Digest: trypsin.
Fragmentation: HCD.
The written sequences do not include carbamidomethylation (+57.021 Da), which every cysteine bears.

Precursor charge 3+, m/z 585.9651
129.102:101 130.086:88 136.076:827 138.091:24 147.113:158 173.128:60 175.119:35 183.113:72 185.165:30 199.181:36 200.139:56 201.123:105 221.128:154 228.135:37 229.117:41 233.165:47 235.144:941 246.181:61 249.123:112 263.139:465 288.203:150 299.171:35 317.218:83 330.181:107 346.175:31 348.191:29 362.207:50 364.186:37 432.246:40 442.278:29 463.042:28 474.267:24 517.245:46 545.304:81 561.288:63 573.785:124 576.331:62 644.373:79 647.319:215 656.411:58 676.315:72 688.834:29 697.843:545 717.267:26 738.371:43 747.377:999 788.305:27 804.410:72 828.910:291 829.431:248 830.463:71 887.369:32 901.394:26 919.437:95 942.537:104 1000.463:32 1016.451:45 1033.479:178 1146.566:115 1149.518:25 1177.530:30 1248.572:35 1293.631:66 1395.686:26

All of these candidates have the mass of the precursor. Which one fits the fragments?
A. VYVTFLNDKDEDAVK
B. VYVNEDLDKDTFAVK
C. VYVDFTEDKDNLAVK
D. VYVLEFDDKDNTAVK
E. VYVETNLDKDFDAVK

A

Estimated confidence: 0.99
Marked peaks: 147.113 (y1), 246.181 (y2), 317.218 (y3), 432.246 (y4), 561.288 (y5), 676.315 (y6), 804.410 (y7), 919.437 (y8), 1033.479 (y9), 517.245 (y9++), 1146.566 (y10), 573.785 (y10++), 1293.631 (y11), 647.319 (y11++), 697.843 (y12++), 747.377 (y13++), 828.910 (y14++), 263.139 (b2), 362.207 (b3), 129.102 (y1-H2O), 130.086 (y1-NH3), 1016.451 (y9-NH3), 688.834 (y12-H2O++), 738.371 (y13-H2O++), 235.144 (a2), 173.128 (internal VT-CO), 183.113 (internal VT-H2O), 201.123 (internal VT), 221.128 (internal TF-CO), 249.123 (internal TF), 330.181 (internal VTF-H2O), 346.175 (internal YVT-H2O), 348.191 (internal VTF), 364.186 (internal YVT), 136.076 (immonium Y)
Likely also present: QVIGQVAADLR, charge 2, m/z 585.34; its peaks: 175.119 (y1), 228.135 (b2), 288.203 (y2), 474.267 (y4), 545.304 (y5), 644.373 (y6), 942.537 (y9)